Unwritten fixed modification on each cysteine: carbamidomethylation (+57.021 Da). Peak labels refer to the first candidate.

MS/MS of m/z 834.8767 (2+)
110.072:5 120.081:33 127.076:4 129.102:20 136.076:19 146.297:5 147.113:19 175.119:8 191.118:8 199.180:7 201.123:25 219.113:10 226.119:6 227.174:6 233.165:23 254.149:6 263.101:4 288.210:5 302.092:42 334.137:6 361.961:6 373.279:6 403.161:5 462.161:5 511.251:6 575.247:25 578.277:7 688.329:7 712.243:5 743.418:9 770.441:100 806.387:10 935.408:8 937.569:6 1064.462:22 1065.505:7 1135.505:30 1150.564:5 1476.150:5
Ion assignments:
- y1, 175.119
- y5, 578.277
- y7, 806.387
- y8, 935.408
- y9, 1064.462
- y10, 1135.505
- b2, 219.113
- b3, 334.137
- b4-18, 403.161
- a2, 191.118
- Imm-F, 120.081
Likeliest peptide: AFDSLAEEDLTNGMR
Posterior probability: 99%
Share of listed intensity explained: 27%

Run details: In terms of species, the sample is from Arabidopsis thaliana. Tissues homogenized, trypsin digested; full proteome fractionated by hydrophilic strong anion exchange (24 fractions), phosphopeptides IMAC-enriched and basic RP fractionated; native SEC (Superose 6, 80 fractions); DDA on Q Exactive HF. The sample: strain: Columbia-0; genotype: wild type. Digestion enzyme: trypsin. Instrument: Q Exactive HF (fragmentation by HCD).